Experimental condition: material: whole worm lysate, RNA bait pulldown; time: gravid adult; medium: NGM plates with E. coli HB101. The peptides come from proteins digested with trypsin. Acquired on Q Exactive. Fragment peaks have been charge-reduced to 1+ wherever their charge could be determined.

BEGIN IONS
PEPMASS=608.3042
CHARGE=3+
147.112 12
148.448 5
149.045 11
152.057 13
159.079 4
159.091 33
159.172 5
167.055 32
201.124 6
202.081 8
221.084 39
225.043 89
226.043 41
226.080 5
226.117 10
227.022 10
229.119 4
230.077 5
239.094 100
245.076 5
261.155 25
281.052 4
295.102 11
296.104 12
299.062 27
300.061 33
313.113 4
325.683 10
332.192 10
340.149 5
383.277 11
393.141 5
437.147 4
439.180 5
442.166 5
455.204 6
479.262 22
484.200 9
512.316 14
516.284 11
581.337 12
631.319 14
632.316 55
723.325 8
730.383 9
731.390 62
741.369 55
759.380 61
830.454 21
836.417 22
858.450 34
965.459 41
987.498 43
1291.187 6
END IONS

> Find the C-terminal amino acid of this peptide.
Lysine, i.e. K.

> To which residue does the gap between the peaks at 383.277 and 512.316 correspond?
A difference of 129.039 is observed; it matches glutamate (E), residue mass 129.043.

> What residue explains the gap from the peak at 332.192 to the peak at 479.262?
A residue mass of 147.068, that of phenylalanine (F), matches the observed gap of 147.070.

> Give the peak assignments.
[(147.112, "y1"), (261.155, "y2"), (332.192, "y3"), (479.262, "y4"), (723.325, "y6"), (836.417, "y7"), (965.459, "y8"), (383.277, "b3"), (512.316, "b4"), (759.380, "b6"), (858.450, "b7"), (987.498, "b8"), (741.369, "b6-H2O"), (731.390, "a6"), (830.454, "a7")]

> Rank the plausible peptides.
RLIEC[Carbamidomethyl]SVELDEFANK
Estimated probability: 99%
Also possible: nothing close

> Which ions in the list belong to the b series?
b3, b4, b6, b7 and b8.

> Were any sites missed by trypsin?
1 missed: after R1.